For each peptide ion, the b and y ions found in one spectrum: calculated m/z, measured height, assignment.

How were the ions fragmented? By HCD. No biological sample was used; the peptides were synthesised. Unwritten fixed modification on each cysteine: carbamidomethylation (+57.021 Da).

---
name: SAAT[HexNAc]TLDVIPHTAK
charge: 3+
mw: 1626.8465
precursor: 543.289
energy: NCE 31
ions:
- [147.113, 5, "y1"]
- [159.076, 22, "b2"]
- [218.150, 4, "y2"]
- [230.114, 19, "b3"]
- [319.198, 11, "y3"]
- [456.257, 7, "y4"]
- [497.290, 1, "y9(2+)"]
- [547.814, 2, "y10(2+)"]
- [553.309, 100, "y5"]
- [666.393, 24, "y6"]
- [741.378, 7, "b13(2+)"]
- [765.462, 18, "y7"]
- [880.489, 51, "y8"]
- [993.573, 29, "y9"]
- [1094.620, 26, "y10"]

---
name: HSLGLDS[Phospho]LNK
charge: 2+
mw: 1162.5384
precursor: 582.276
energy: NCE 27
ions:
- [147.113, 57, "y1"]
- [225.098, 100, "b2"]
- [261.156, 27, "y2"]
- [338.182, 18, "b3"]
- [374.240, 12, "y3"]
- [508.288, 13, "b5"]
- [541.238, 9, "y4"]
- [623.315, 21, "b6"]
- [769.349, 6, "y6"]
- [826.371, 22, "y7"]
- [939.455, 36, "y8"]
- [1026.487, 41, "y9"]

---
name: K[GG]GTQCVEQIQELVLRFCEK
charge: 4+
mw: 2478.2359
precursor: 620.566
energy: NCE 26
ions:
- [147.113, 2, "y1"]
- [265.140, 2, "b4(2+)"]
- [300.167, 2, "b2"]
- [345.155, 13, "b5(2+)"]
- [394.690, 12, "b6(2+)"]
- [401.214, 2, "b3"]
- [459.211, 11, "b7(2+)"]
- [476.258, 3, "y7(2+)"]
- [478.931, 7, "y11(3+)"]
- [521.617, 4, "y12(3+)"]
- [523.240, 10, "b8(2+)"]
- [529.273, 13, "b4"]
- [532.800, 4, "y8(2+)"]
- [564.631, 2, "y13(3+)"]
- [579.782, 4, "b9(2+)"]
- [597.321, 15, "y9(2+)"]
- [650.997, 3, "y15(3+)"]
- [661.350, 63, "y10(2+)"]
- [689.304, 31, "b5"]
- [717.892, 51, "y11(2+)"]
- [746.373, 2, "y18(3+)"]
- [781.922, 71, "y12(2+)"]
- [788.372, 18, "b6"]
- [846.443, 100, "y13(2+)"]
- [895.977, 11, "y14(2+)"]
- [917.415, 7, "b7"]
- [975.992, 5, "y15(2+)"]
- [1045.473, 8, "b8"]

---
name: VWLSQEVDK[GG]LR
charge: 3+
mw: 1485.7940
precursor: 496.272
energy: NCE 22
ions:
- [175.119, 5, "y1"]
- [286.155, 37, "b2"]
- [288.203, 6, "y2"]
- [323.188, 3, "y4(2+)"]
- [372.722, 7, "y5(2+)"]
- [399.239, 5, "b3"]
- [501.272, 7, "y7(2+)"]
- [530.341, 6, "y3"]
- [544.788, 28, "y8(2+)"]
- [601.330, 100, "y9(2+)"]
- [614.330, 5, "b5"]
- [645.368, 29, "y4"]
- [694.370, 32, "y10(2+)"]
- [743.372, 11, "b6"]
- [744.436, 10, "y5"]
- [873.479, 7, "y6"]
- [1088.569, 2, "y8"]

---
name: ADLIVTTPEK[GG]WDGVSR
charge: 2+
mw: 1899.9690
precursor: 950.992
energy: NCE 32
ions:
- [175.119, 7, "y1"]
- [187.071, 3, "b2"]
- [262.151, 3, "y2"]
- [300.155, 71, "b3"]
- [413.239, 29, "b4"]
- [418.241, 34, "y4"]
- [512.308, 6, "b5"]
- [533.268, 7, "y5"]
- [594.294, 19, "y9(2+)"]
- [613.356, 3, "b6"]
- [644.818, 5, "y10(2+)"]
- [719.347, 7, "y6"]
- [961.485, 13, "y7"]
- [1090.528, 5, "y8"]
- [1187.580, 100, "y9"]
- [1288.628, 33, "y10"]
- [1389.676, 76, "y11"]
- [1488.744, 42, "y12"]

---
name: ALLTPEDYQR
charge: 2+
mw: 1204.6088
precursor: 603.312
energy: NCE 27
ions:
- [175.119, 2, "y1"]
- [185.128, 30, "b2"]
- [298.213, 19, "b3"]
- [399.260, 20, "b4"]
- [404.185, 39, "y6(2+)"]
- [454.709, 14, "y7(2+)"]
- [466.241, 5, "y3"]
- [581.268, 4, "y4"]
- [710.310, 3, "y5"]
- [807.363, 100, "y6"]
- [908.411, 34, "y7"]
- [1021.495, 18, "y8"]

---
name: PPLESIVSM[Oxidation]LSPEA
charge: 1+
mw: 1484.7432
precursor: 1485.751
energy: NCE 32
ions:
- [308.197, 22, "b3"]
- [316.150, 17, "y3"]
- [437.239, 100, "b4"]
- [524.271, 77, "b5"]
- [637.356, 92, "b6"]
- [736.424, 91, "b7"]
- [823.456, 34, "b8"]
- [1083.575, 24, "b10"]
- [1170.608, 16, "b11"]

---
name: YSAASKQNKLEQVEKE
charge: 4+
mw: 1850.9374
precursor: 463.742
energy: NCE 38
ions:
- [148.060, 67, "y1"]
- [251.103, 25, "b2"]
- [276.155, 100, "y2"]
- [322.140, 5, "b3"]
- [405.198, 39, "y3"]
- [487.263, 7, "y12(3+)"]
- [501.777, 2, "y8(2+)"]
- [504.266, 19, "y4"]
- [510.942, 7, "y13(3+)"]
- [534.621, 3, "y14(3+)"]
- [546.296, 4, "b10(2+)"]
- [558.798, 4, "y9(2+)"]
- [563.632, 2, "y15(3+)"]
- [622.828, 4, "y10(2+)"]
- [632.325, 13, "y5"]
- [686.875, 6, "y11(2+)"]
- [724.381, 4, "b13(2+)"]
- [730.391, 7, "y12(2+)"]
- [761.368, 19, "y6"]
- [765.910, 10, "y13(2+)"]
- [874.452, 10, "y7"]
- [1002.547, 3, "y8"]
- [1116.589, 4, "y9"]

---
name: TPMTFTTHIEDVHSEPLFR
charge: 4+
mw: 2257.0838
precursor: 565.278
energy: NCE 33
ions:
- [175.119, 29, "y1"]
- [199.108, 25, "b2"]
- [266.666, 10, "y4(2+)"]
- [322.187, 3, "y2"]
- [330.148, 14, "b3"]
- [435.271, 5, "y3"]
- [443.233, 40, "y7(2+)"]
- [492.767, 49, "y8(2+)"]
- [493.584, 6, "y12(3+)"]
- [504.238, 3, "b13(3+)"]
- [532.324, 98, "y4"]
- [550.280, 3, "y9(2+)"]
- [560.950, 5, "y14(3+)"]
- [578.264, 6, "b5"]
- [609.972, 11, "y15(3+)"]
- [614.801, 19, "y10(2+)"]
- [637.790, 9, "b11(2+)"]
- [643.655, 28, "y16(3+)"]
- [661.367, 17, "y5"]
- [671.344, 30, "y11(2+)"]
- [687.324, 21, "b12(2+)"]
- [739.873, 33, "y12(2+)"]
- [748.399, 100, "y6"]
- [790.397, 21, "y13(2+)"]
- [840.921, 22, "y14(2+)"]
- [885.458, 26, "y7"]
- [914.455, 15, "y15(2+)"]
- [964.979, 12, "y16(2+)"]
- [984.526, 4, "y8"]
- [1030.503, 4, "b9"]
- [1228.596, 14, "y10"]
- [1341.680, 6, "y11"]

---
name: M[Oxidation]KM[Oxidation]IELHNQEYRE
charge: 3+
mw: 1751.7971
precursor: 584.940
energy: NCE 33
ions:
- [148.060, 27, "y1"]
- [276.138, 27, "b2"]
- [304.162, 10, "y2"]
- [333.153, 3, "b5(2+)"]
- [419.688, 4, "y6(2+)"]
- [423.173, 6, "b3"]
- [458.225, 7, "b7(2+)"]
- [467.225, 48, "y3"]
- [488.218, 63, "y7(2+)"]
- [515.246, 13, "b8(2+)"]
- [536.257, 28, "b4"]
- [544.760, 42, "y8(2+)"]
- [579.276, 22, "b9(2+)"]
- [596.267, 22, "y4"]
- [609.281, 25, "y9(2+)"]
- [643.797, 3, "b10(2+)"]
- [665.300, 9, "b5"]
- [665.823, 42, "y10(2+)"]
- [724.326, 37, "y5"]
- [725.329, 13, "b11(2+)"]
- [739.341, 54, "y11(2+)"]
- [778.384, 10, "b6"]
- [803.388, 3, "y12(2+)"]
- [838.369, 100, "y6"]
- [975.428, 28, "y7"]
- [1088.512, 10, "y8"]
- [1217.555, 6, "y9"]
- [1330.639, 4, "y10"]

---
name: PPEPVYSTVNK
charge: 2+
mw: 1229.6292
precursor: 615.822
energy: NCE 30
ions:
- [147.113, 54, "y1"]
- [195.113, 13, "b2"]
- [261.156, 58, "y2"]
- [324.155, 52, "b3"]
- [360.224, 7, "y3"]
- [454.248, 40, "y8(2+)"]
- [461.272, 9, "y4"]
- [520.277, 25, "b5"]
- [548.304, 19, "y5"]
- [567.295, 60, "y10(2+)"]
- [683.340, 23, "b6"]
- [711.367, 29, "y6"]
- [770.372, 13, "b7"]
- [871.420, 32, "b8"]
- [907.488, 100, "y8"]
- [970.488, 39, "b9"]
- [1036.531, 15, "y9"]
- [1084.531, 17, "b10"]
- [1133.584, 38, "y10"]

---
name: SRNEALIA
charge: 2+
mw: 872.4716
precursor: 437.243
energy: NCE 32
ions:
- [203.139, 11, "y2"]
- [244.140, 1, "b2"]
- [279.635, 4, "b5(2+)"]
- [487.226, 13, "b4"]
- [558.263, 46, "b5"]
- [671.347, 100, "b6"]
- [784.431, 4, "b7"]

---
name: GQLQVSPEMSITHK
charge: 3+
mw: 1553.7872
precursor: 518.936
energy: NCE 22
ions:
- [147.113, 1, "y1"]
- [186.087, 51, "b2"]
- [284.172, 1, "y2"]
- [299.171, 12, "b3"]
- [358.692, 2, "y6(2+)"]
- [385.219, 3, "y3"]
- [427.230, 3, "b4"]
- [471.739, 23, "y8(2+)"]
- [498.303, 2, "y4"]
- [515.255, 30, "y9(2+)"]
- [526.298, 4, "b5"]
- [564.790, 34, "y10(2+)"]
- [585.336, 6, "y5"]
- [613.330, 1, "b6"]
- [628.819, 38, "y11(2+)"]
- [685.361, 100, "y12(2+)"]
- [716.376, 5, "y6"]
- [839.426, 1, "b8"]
- [845.419, 2, "y7"]
- [942.471, 13, "y8"]
- [1029.503, 11, "y9"]
- [1128.572, 8, "y10"]